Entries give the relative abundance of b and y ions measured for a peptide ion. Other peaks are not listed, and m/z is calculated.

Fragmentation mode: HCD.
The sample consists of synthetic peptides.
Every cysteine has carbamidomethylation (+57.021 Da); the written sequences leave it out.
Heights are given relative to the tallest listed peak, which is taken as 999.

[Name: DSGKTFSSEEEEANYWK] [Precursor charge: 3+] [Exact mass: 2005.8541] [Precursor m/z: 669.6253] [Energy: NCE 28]
mass|relative abundance|ion
147.113|999|y1
203.066|292|b2
333.192|496|y2
388.183|174|b4
496.255|280|y3
534.728|159|b10++
534.735|159|y8++
599.249|145|b11++
599.257|145|y9++
610.298|433|y4
636.299|430|b6
681.336|759|y5
723.331|323|b7
810.363|878|b8
810.378|878|y6
939.405|963|b9
939.421|963|y7
1068.448|494|b10
1068.463|494|y8
$$$$

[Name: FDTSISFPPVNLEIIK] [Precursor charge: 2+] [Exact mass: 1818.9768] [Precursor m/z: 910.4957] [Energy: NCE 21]
mass|relative abundance|ion
147.113|15|y1
260.197|18|y2
263.103|20|b2
364.150|30|b3
373.281|10|y3
451.182|36|b4
502.324|11|y4
511.816|15|y9++
564.266|97|b5
615.408|10|y5
651.298|46|b6
729.451|22|y6
779.448|14|y14++
798.367|128|b7
925.572|43|y8
1022.624|999|y9
1091.541|7|b10
1169.693|168|y10
1256.725|391|y11
1318.668|8|b12
1369.809|34|y12
1456.841|9|y13
$$$$

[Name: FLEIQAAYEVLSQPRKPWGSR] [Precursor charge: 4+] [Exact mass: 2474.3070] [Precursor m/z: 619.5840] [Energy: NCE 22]
mass|relative abundance|ion
175.119|5|y1
244.138|6|y6+++
261.160|460|b2
390.202|208|b3
437.914|16|y11+++
470.937|14|y12+++
492.280|49|y8++
503.286|74|b4
513.951|28|y13+++
556.310|30|y9++
568.306|107|y14+++
591.985|116|y15+++
599.826|124|y10++
602.305|14|y5
615.664|248|y16+++
631.345|37|b5
656.368|149|y11++
658.350|397|y17+++
696.045|382|y18+++
702.382|43|b6
705.902|124|y12++
739.059|999|y19+++
770.423|107|y13++
773.419|43|b7
776.753|105|y20+++
851.955|124|y14++
887.473|63|y15++
922.992|101|y16++
936.483|11|b8
987.021|38|y17++
1065.525|18|b9
$$$$

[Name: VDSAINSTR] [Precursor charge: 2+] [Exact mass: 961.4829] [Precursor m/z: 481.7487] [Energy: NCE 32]
mass|relative abundance|ion
175.119|64|y1
215.103|422|b2
276.167|35|y2
295.666|36|y5++
302.135|110|b3
331.185|5|y6++
363.199|112|y3
373.172|45|b4
374.701|7|y7++
477.242|588|y4
486.256|7|b5
590.326|574|y5
600.299|4|b6
661.363|248|y6
748.395|999|y7
863.422|590|y8
$$$$

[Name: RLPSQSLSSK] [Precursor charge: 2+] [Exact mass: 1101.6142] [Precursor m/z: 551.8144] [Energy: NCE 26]
mass|relative abundance|ion
147.113|665|y1
234.145|715|y2
270.192|231|b2
321.177|764|y3
434.261|121|y4
435.246|202|b8++
454.277|70|b4
521.293|164|y5
582.336|257|b5
669.368|366|b6
782.452|999|b7
833.436|395|y8
869.484|980|b8
946.520|210|y9
956.516|929|b9
$$$$

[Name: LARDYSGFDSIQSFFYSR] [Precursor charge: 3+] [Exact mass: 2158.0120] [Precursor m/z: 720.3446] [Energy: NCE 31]
mass|relative abundance|ion
175.119|124|y1
185.128|37|b2
262.151|150|y2
341.230|13|b3
425.214|235|y3
455.725|18|b8++
456.257|38|b4
467.725|16|y7++
513.238|172|b9++
556.754|176|b10++
572.283|426|y4
613.296|16|b11++
619.320|90|b5
706.352|114|b6
719.351|399|y5
763.373|289|b7
806.383|999|y6
910.442|178|b8
934.442|937|y7
1025.469|317|b9
1047.526|82|y8
1112.501|498|b10
1134.558|52|y9
1225.585|177|b11
1249.585|38|y10
$$$$

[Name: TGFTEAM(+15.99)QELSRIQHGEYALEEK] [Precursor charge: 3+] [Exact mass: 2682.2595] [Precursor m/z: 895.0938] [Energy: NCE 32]
mass|relative abundance|ion
147.113|274|y1
159.076|352|b2
276.155|433|y2
306.145|584|b3
405.198|233|y3
407.193|274|b4
518.282|296|y4
752.383|212|y6
780.394|585|y13++
836.936|353|y14++
901.458|425|y15++
901.928|310|b16++
938.447|474|y8
965.487|427|y16++
1039.005|440|y17++
1074.523|767|y18++
1075.505|999|y9
1139.044|394|y19++
1140.042|487|b20++
1189.568|595|y20++
$$$$

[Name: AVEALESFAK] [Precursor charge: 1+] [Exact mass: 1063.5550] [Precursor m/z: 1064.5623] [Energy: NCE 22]
mass|relative abundance|ion
171.113|35|b2
300.155|76|b3
365.218|217|y3
371.193|258|b4
452.250|999|y4
484.277|313|b5
581.293|469|y5
613.319|397|b6
694.377|182|y6
700.351|730|b7
765.414|344|y7
847.420|353|b8
894.457|158|y8
918.457|643|b9
$$$$

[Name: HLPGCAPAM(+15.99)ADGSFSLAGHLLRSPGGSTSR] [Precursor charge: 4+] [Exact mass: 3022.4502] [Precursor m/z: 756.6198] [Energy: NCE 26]
mass|relative abundance|ion
175.119|19|y1
251.150|999|b2
283.131|12|b5++
318.650|43|b6++
331.167|3|y7++
367.176|107|b7++
402.695|144|b8++
405.224|11|b4
423.234|10|y12+++
442.241|10|y13+++
452.733|20|y9++
465.920|25|y14+++
476.212|179|b9++
503.615|16|y15+++
509.275|26|y10++
511.731|54|b10++
532.625|39|y16+++
564.274|3|y6
565.255|58|b5
565.817|21|y11++
569.244|37|b11++
581.648|57|y17+++
597.755|37|b12++
610.659|27|y18+++
629.666|47|y19+++
634.347|38|y12++
636.292|370|b6
641.271|35|b13++
661.326|20|y7
662.858|162|y13++
668.008|36|y20+++
691.687|45|y21+++
698.376|205|y14++
707.340|4|b21+++
714.805|9|b14++
733.345|8|b7
740.699|26|y22+++
748.358|32|y8
754.918|130|y15++
764.378|8|y23+++
796.729|149|y24+++
798.434|247|y16++
804.382|143|b8
820.408|22|y25+++
820.735|34|b24+++
871.968|152|y17++
873.752|7|y26+++
892.759|6|y27+++
904.460|89|y9
915.484|69|y18++
925.110|377|y28+++
943.995|193|y19++
951.418|36|b9
1001.509|137|y20++
1022.455|17|b10
1037.027|126|y21++
1110.545|37|y22++
1137.482|13|b11
1146.063|13|y23++
1194.590|45|y24++
1230.108|5|y25++
1230.599|9|b24++
1281.535|15|b13
$$$$

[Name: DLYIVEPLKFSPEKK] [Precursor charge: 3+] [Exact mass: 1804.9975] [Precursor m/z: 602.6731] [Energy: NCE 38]
mass|relative abundance|ion
147.113|543|y1
229.118|999|b2
275.208|420|y2
392.182|280|b3
432.253|64|y7++
488.795|110|y8++
501.303|318|y4
505.266|87|b4
537.321|978|y9++
588.335|257|y5
601.843|112|y10++
651.377|298|y11++
707.919|275|y12++
735.404|404|y6
789.451|240|y13++
863.499|232|y7
976.583|145|y8
1073.635|834|y9
1202.678|228|y10
1301.746|249|y11
$$$$